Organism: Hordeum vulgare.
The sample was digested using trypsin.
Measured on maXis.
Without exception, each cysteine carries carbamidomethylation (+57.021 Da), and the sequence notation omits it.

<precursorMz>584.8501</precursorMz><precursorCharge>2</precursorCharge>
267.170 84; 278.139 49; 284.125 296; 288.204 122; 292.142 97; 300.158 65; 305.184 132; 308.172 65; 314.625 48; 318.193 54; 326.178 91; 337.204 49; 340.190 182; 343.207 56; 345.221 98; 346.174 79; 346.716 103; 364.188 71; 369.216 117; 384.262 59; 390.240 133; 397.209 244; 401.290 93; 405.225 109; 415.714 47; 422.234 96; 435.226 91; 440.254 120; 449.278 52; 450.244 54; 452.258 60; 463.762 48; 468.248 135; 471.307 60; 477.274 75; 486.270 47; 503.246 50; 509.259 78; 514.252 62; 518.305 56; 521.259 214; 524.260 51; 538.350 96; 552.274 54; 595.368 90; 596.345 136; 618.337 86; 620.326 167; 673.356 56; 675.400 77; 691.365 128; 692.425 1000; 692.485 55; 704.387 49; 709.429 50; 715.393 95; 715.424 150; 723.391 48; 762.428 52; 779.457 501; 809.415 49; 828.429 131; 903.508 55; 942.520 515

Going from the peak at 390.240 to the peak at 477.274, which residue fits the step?
gap=87.034; residue=serine (S); residue mass=87.032

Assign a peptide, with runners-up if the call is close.
* LLYSPGHLLR, probability 99%

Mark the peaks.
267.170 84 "?"; 278.139 49 "?"; 284.125 296 "?"; 288.204 122 "y2"; 292.142 97 "internal-PGH"; 300.158 65 "?"; 305.184 132 "?"; 308.172 65 "internal-GHL"; 314.625 48 "?"; 318.193 54 "?"; 326.178 91 "?"; 337.204 49 "?"; 340.190 182 "?"; 343.207 56 "?"; 345.221 98 "?"; 346.174 79 "?"; 346.716 103 "y6^2"; 364.188 71 "internal-LYS"; 369.216 117 "?"; 384.262 59 "y3-NH3"; 390.240 133 "b3"; 397.209 244 "?"; 401.290 93 "y3"; 405.225 109 "internal-PGHL"; 415.714 47 "?"; 422.234 96 "?"; 435.226 91 "?"; 440.254 120 "?"; 449.278 52 "a4"; 450.244 54 "?"; 452.258 60 "?"; 463.762 48 "?"; 468.248 135 "?"; 471.307 60 "?"; 477.274 75 "b4"; 486.270 47 "?"; 503.246 50 "?"; 509.259 78 "?"; 514.252 62 "?"; 518.305 56 "?"; 521.259 214 "?"; 524.260 51 "?"; 538.350 96 "y4"; 552.274 54 "?"; 595.368 90 "y5"; 596.345 136 "?"; 618.337 86 "?"; 620.326 167 "?"; 673.356 56 "?"; 675.400 77 "y6-NH3"; 691.365 128 "?"; 692.425 1000 "y6"; 692.485 55 "?"; 704.387 49 "?"; 709.429 50 "?"; 715.393 95 "?"; 715.424 150 "?"; 723.391 48 "?"; 762.428 52 "y7-NH3"; 779.457 501 "y7"; 809.415 49 "?"; 828.429 131 "?"; 903.508 55 "?"; 942.520 515 "y8"
Another precursor seems to contribute: LVLPGELAKHAVSEGTK, 3+, precursor 583.67. Ions: y3 305.18, y5 521.26, y6 620.33, y7 691.37, y8 828.43